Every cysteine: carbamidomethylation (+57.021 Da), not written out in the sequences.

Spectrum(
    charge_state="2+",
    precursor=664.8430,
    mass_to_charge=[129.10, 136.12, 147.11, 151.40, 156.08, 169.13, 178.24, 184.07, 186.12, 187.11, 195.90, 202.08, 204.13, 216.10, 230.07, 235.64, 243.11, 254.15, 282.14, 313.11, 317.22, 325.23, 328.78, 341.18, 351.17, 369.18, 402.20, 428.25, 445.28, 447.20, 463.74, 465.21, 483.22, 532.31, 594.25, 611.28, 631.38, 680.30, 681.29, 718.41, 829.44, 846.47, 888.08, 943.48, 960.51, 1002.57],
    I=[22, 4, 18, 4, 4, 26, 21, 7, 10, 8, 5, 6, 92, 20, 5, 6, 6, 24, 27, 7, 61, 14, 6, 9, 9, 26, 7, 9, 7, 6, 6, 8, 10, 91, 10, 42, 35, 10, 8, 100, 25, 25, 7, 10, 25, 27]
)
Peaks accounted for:
y1+ +K 147.11
y2+ +G 204.13
y3+ +I 317.22
y4+ +Q 445.28
y5+ +S 532.31
y6+ +V 631.38
y7+ +S 718.41
y8+ +Q 846.47
y9+ +N 960.51
b3+ +(pyro)-QGL 282.14
b4+ +S 369.18
b5+ +N 483.22
b6+ +Q 611.28
y1-H2O+ 129.10
y2-H2O+ 186.12
y2-NH3+ 187.11
y4-NH3+ 428.25
y8-NH3+ 829.44
y9-NH3+ 943.48
b4-H2O+ 351.17
b5-H2O+ 465.21
b6-NH3+ 594.25
b7-H2O+ 680.30
b7-NH3+ 681.29
a3+ 254.15
a4+ 341.18
SN-H2O internal 184.07
SN internal 202.08
QS internal 216.10
NQ internal 243.11
QSVS internal 402.20
Top candidate: (pyro)-QGLSNQSVSQIGK (confidence 99%)
Modified residues: cyclisation to pyroglutamate on the N-terminus
Elemental formula: C55H93N17O21
Calculated mass: 1327.6732 Da
Mass error: -1.3 ppm
Matched intensity: 84%
Cleavages seen: 10 of 12
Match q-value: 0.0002
From protein: Nesprin-1-like isoform X1 (LOC113497210, A0A7E5VVT2)
Species: Trichoplusia ni
Order taken from the database: Q1-L3

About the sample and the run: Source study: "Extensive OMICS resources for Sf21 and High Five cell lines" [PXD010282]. Organisms in this study: Spodoptera frugiperda and Trichoplusia ni. Recorded for this sample: strain: High Five; material: cells; extract: tryptic peptides, high pH reversed-phase prefractionated; method: MaxQuant Andromeda peak list, HCD FTMS. The enzyme used for digestion was trypsin. The peak lists were processed by MaxQuant, which moves fragments of known charge to their 1+ m/z.